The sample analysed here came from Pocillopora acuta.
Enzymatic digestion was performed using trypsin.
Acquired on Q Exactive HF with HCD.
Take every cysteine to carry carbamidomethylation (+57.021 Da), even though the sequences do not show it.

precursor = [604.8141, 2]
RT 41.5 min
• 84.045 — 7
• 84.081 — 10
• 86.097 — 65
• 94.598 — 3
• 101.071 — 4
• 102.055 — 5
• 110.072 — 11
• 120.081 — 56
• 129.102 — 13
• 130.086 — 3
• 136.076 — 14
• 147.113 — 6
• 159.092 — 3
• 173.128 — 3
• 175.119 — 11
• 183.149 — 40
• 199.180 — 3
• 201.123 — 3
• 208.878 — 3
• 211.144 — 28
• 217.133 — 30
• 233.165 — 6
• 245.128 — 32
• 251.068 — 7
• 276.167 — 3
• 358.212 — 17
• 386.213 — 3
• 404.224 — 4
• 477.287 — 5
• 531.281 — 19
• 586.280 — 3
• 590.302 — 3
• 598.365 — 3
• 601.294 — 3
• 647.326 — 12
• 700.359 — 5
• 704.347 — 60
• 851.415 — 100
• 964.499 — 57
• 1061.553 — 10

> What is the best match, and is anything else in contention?
FPLFGGWQTR
Posterior probability: 0.99

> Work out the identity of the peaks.
y7 = 851.42 | Imm-L/I = 86.10 | y6 = 704.35 | y8 = 964.50 | Imm-F = 120.08 | int PL-CO = 183.15 | b2 = 245.13 | a2 = 217.13 | int PL = 211.14 | y9²⁺ = 531.28 | b3 = 358.21 | y5 = 647.33 | y1 = 175.12 | y9 = 1061.55 | Imm-Q-NH3 = 84.05 | Imm-Q = 101.07 | y3 = 404.22 | Imm-W = 159.09 | y3-H2O = 386.21 | y4 = 590.30 | y2 = 276.17

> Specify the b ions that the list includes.
b2 and b3.

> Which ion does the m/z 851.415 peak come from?
Identity of m/z 851.415: y7 - the last 7 residues (FGGWQTR), charge 1+.

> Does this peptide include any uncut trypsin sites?
Zero missed sites.